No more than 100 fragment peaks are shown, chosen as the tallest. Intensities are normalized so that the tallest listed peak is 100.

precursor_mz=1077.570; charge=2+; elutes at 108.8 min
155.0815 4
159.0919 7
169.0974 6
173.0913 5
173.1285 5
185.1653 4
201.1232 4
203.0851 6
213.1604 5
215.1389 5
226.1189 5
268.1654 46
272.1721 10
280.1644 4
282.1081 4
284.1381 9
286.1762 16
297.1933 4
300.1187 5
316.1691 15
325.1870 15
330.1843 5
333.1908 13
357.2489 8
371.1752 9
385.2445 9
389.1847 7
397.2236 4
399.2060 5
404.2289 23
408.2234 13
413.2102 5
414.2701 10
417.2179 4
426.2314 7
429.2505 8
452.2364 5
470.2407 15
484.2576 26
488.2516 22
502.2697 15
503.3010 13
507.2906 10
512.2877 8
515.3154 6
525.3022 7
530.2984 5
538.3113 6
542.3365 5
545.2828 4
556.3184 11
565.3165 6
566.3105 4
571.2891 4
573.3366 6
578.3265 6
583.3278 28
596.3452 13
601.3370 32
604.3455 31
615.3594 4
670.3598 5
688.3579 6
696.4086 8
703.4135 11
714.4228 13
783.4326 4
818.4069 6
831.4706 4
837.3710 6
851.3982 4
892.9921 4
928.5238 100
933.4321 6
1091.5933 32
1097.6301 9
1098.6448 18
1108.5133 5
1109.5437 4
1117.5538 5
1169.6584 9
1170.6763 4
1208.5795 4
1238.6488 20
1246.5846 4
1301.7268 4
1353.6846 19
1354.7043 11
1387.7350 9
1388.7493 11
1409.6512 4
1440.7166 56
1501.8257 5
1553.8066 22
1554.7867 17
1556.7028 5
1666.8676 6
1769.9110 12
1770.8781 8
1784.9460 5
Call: ATLVCLISDFYPGAVTVAWK
Confidence in the match: confident
Modified residues: none
Formula: C102H156N22O27S
Calculated mass: 2153.1231 Da
Matched intensity: 62%
Backbone bonds with an ion: 16 of 19
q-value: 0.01
Observed mass: 2153.125 Da
Residues whose order the peaks leave open: A1-T2, G13-A14, W19-K20
Identified fragments: b2-H2O 155.0815, imm. W 159.0919, b2 173.0913, int IS-CO 173.1285, int LV-CO 185.1653, int IS 201.1232, int VC 203.0851, int LV 213.1604, int TL 215.1389, int PGA 226.1189, b3-H2O 268.1654, b3 286.1762, y2-NH3 316.1691, int PGAV 325.1870, int CLI 330.1843, y2 333.1908, a4 357.2489, b4 385.2445, int YPGA 389.1847, y3 404.2289, int TLVC 417.2179, int PGAVT 426.2314, int LVCL 429.2505, b5-H2O 470.2407, b5 488.2516, y4 503.3010, int PGAVTV 525.3022, b6-H2O 583.3278, b6 601.3370, y5 604.3455, b7-H2O 696.4086, y6 703.4135, b7 714.4228, y8 831.4706, y9 928.5238, y10 1091.5933, y11 1238.6488, y12 1353.6846, y13 1440.7166, y14 1553.8066, y15 1666.8676, y16 1769.9110

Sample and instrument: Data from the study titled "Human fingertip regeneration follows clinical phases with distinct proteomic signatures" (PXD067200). Biological source: Homo sapiens. Sample details: material: wound fluid; clinical group: fingertip amputation wound; treatment: silicone finger cap. Proteins were cut into peptides with trypsin. Instrument = Q Exactive HF.